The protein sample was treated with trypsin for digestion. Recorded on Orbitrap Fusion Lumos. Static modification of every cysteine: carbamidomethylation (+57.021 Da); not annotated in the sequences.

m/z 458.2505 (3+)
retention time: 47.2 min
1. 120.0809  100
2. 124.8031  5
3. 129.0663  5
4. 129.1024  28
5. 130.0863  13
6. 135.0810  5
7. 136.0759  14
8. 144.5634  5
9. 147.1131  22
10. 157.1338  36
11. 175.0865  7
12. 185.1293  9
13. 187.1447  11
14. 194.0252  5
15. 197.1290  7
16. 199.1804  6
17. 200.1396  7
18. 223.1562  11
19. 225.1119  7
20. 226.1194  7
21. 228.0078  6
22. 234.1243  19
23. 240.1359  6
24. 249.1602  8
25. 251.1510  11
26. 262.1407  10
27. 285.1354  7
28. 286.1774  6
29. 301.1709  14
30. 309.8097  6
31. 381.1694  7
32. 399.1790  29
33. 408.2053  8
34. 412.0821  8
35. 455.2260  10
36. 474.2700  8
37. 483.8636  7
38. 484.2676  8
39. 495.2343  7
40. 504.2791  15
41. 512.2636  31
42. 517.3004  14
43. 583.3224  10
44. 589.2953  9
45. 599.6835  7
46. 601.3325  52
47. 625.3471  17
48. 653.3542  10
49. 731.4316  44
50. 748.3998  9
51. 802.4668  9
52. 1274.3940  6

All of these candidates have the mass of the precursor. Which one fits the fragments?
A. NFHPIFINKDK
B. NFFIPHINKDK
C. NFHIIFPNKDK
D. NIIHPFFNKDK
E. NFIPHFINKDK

C. How many b and y ions match? 4 for A, 3 for B, 9 for C, 3 for D and 3 for E.

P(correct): 99%
Explained peaks: y1 = 147.1131; y2 = 262.1407; y4 = 504.2791; y5 = 601.3325; y5^2 = 301.1709; y6 = 748.3998; b3 = 399.1790; b4 = 512.2636; b5 = 625.3471; y1-H2O = 129.1024; y1-NH3 = 130.0863; y5-H2O = 583.3224; b3-H2O = 381.1694; b4-NH3 = 495.2343; a2 = 234.1243; a4 = 484.2676; HI-CO internal = 223.1562; HI internal = 251.1510; FH internal = 285.1354; PNKD internal = 455.2260; imm. F = 120.0809